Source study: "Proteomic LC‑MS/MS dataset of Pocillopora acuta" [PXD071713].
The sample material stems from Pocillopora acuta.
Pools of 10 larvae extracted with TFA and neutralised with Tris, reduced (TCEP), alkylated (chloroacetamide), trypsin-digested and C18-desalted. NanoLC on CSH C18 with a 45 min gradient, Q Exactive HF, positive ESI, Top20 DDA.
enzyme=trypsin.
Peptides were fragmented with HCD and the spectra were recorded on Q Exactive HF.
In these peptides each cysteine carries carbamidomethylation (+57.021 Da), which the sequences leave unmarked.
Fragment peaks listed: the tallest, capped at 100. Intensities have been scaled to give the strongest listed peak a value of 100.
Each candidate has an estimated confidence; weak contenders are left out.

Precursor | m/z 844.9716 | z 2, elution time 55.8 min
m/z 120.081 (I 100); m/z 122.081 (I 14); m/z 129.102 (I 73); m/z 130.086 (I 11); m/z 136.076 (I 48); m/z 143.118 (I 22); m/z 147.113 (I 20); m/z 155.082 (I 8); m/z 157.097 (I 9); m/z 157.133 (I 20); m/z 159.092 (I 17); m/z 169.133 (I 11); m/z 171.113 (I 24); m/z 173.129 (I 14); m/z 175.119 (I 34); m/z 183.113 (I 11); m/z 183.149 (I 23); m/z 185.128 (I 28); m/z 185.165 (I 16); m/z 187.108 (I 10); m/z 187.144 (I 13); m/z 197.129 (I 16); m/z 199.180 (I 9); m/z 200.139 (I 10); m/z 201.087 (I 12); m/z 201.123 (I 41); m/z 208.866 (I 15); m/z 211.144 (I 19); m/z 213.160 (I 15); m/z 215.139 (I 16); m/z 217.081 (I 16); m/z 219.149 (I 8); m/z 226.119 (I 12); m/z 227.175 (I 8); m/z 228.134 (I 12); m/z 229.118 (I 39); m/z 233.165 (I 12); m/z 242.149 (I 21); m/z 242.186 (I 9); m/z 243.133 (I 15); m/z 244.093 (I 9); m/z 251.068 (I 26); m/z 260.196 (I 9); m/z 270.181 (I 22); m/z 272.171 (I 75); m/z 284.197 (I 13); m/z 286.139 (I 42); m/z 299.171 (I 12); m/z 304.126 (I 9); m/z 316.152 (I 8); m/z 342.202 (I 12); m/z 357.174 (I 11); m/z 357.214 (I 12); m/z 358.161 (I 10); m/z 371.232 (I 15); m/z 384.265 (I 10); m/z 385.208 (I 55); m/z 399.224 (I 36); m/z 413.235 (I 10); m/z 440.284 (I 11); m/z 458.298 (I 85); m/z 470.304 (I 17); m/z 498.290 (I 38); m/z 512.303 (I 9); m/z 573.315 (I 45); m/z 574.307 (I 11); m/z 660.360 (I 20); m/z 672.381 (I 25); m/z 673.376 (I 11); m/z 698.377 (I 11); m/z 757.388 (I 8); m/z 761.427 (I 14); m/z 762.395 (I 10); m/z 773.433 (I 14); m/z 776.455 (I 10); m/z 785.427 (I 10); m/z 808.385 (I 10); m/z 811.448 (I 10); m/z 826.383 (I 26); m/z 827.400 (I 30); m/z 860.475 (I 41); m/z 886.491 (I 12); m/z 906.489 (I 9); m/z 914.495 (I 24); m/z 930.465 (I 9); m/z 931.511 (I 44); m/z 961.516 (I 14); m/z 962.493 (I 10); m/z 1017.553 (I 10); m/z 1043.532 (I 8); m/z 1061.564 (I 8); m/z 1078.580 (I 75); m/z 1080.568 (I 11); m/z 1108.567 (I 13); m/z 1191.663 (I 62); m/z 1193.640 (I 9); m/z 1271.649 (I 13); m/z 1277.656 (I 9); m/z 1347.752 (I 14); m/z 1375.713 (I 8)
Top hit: IDLGVIFASLSDPTLK (0.90)
Chemical formula: C78H129N17O24; Calculated mass: 1687.9396 Da; Precursor error: -6.5 ppm; Matched intensity: 44%; Cleavages seen: 12 of 15; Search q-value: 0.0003; Neutral mass: 1687.929 Da
Assigned peaks:
m/z 147.113: y1 +K
m/z 260.196: y2 +L
m/z 458.298: y4 +PT
m/z 660.360: y6 +SD
m/z 773.433: y7 +L
m/z 860.475: y8 +S
m/z 931.511: y9 +A
m/z 1078.580: y10 +F
m/z 1191.663: y11 +I
m/z 1347.752: y13 +GV
m/z 229.118: b2 +ID
m/z 342.202: b3 +L
m/z 399.224: b4 +G
m/z 498.290: b5 +V
m/z 129.102: y1-H2O
m/z 130.086: y1-NH3
m/z 242.186: y2-H2O
m/z 440.284: y4-H2O
m/z 1061.564: y10-NH3
m/z 201.123: a2
m/z 371.232: a4
m/z 270.181: LGV internal
m/z 286.139: DLG internal
m/z 316.152: LSD internal
m/z 385.208: DLGV internal
m/z 120.081: imm(F)